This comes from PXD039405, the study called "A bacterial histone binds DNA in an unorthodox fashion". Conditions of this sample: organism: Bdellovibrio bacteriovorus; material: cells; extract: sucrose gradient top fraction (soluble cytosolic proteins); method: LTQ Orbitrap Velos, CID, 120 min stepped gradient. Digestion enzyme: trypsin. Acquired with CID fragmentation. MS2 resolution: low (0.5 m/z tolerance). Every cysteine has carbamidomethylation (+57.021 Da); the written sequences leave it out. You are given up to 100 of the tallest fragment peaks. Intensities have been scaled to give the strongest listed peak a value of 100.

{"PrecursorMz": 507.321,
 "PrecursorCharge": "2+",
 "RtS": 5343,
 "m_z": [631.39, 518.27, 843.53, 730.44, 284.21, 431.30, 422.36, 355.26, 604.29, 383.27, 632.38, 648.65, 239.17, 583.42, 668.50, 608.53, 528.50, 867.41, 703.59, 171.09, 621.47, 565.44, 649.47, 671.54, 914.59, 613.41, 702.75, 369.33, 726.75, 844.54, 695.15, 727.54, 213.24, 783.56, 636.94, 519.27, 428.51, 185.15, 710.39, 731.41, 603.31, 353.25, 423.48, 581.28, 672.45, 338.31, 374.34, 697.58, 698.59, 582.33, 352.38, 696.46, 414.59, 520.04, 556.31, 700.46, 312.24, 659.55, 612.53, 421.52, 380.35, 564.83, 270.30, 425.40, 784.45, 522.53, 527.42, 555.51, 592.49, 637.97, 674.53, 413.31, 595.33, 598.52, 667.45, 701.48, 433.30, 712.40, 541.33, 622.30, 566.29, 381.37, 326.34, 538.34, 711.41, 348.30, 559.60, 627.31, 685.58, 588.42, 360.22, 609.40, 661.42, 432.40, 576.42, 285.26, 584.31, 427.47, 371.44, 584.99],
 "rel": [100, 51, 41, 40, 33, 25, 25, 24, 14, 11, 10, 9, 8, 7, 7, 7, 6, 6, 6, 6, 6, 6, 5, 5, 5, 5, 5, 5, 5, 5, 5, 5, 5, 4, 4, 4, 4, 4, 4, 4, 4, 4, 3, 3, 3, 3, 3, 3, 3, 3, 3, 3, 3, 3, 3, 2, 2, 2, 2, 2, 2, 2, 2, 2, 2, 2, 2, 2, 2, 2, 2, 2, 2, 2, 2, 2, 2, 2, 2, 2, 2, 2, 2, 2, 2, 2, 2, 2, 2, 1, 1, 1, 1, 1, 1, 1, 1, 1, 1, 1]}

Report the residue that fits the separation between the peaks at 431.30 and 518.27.
Subtraction gives 86.97, which matches the residue mass of serine (S) (87.03).

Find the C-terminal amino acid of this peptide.
K, lysine.

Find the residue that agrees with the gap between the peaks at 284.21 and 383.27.
For a gap of 99.06, the match is valine (V), with residue mass 99.07.

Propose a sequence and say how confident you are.
VALVLSGGGIK
Match probability: 99%
Alternative assignments: none found

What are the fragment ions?
b2 171.09
b3 284.21
a4 355.26
y4 374.34
b4 383.27
y9++ 422.36
y5 431.30
y5 isotope 432.40
y6 518.27
y6 isotope 519.27
b6-H2O 565.44
b6-H2O isotope 566.29
b6 583.42
b6 isotope 584.31
y7-H2O 613.41
y7 631.39
y7 isotope 632.38
b8 697.58
y8 730.44
y8 isotope 731.41
y9 843.53
y9 isotope 844.54
y10 914.59

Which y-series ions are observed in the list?
y4, y5, y6, y7, y8, y9 and y10.